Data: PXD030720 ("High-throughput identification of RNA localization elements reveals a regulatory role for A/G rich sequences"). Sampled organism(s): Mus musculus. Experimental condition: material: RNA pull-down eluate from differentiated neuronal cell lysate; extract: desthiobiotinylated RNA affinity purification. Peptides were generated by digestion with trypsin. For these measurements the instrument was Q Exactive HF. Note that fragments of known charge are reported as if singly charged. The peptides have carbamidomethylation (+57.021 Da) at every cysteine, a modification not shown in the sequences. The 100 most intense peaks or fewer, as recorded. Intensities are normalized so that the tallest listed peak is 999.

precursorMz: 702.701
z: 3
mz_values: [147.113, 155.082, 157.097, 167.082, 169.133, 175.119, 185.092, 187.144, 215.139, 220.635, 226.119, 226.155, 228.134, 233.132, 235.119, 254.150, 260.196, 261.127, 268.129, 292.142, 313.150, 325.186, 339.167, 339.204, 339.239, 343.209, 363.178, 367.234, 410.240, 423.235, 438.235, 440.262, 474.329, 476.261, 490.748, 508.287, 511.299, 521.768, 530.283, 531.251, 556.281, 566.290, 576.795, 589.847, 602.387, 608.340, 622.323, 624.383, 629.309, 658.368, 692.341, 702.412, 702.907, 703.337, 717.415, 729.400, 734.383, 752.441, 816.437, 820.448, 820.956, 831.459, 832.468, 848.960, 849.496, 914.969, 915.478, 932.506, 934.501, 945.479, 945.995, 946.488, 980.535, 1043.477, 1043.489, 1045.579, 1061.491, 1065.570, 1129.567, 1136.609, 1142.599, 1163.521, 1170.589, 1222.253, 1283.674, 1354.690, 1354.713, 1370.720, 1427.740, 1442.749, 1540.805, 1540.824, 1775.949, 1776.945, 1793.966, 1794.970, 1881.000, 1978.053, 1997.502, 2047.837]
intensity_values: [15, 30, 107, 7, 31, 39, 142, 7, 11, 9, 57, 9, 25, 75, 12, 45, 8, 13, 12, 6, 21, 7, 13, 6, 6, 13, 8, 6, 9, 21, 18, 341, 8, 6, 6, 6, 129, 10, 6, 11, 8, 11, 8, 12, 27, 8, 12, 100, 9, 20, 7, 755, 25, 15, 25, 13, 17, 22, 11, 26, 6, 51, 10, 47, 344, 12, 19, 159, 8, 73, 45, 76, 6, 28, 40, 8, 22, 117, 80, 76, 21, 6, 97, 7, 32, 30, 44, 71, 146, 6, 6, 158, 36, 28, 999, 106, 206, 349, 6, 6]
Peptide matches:
* GAPSPGVLGPHASEPQLAPPAR [fairly high]
Formula: C93H148N28O28 | Matched intensity: 65% | Protein match: Serine/threonine-protein kinase PAK 4 (Pak4, Q8BTW9) | Position in protein: 254-275 | Observed mass: 2105.081 Da | Order not shown by the fragments: G1-A2, P10-H11, S13-E14, P20-A21
Annotation:
| m/z | ion |
|---|---|
| 155.082 | int PG |
| 157.097 | int GV |
| 167.082 | int PS-18 |
| 175.119 | y1 |
| 185.092 | int PS |
| 220.635 | y4^2 |
| 226.119 | b3 |
| 235.119 | int PH |
| 254.150 | int PGV |
| 292.142 | int GPH |
| 313.150 | b4 |
| 339.167 | int PSPG |
| 339.204 | int PQL |
| 343.209 | y3 |
| 363.178 | int GPHA |
| 367.234 | int PGVL |
| 410.240 | int PQLA |
| 423.235 | y4-17 |
| 438.235 | int PSPGV |
| 440.262 | y4 |
| 511.299 | y5 |
| 566.290 | b7 |
| 624.383 | y6 |
| 629.309 | b14^2 |
| 752.441 | y7 |
| 820.448 | y16^2 |
| 820.956 | y16^2 isotope |
| 848.960 | y17^2 |
| 849.496 | y8 |
| 1065.570 | y10 |
| 1136.609 | y11 |
| 1370.720 | y13 |
| 1427.740 | y14 |
| 1540.824 | y15 |
| 1775.949 | y18-18 |
| 1776.945 | y18-18 isotope |
| 1793.966 | y18 |
| 1794.970 | y18 isotope |
| 1881.000 | y19 |
| 1978.053 | y20 |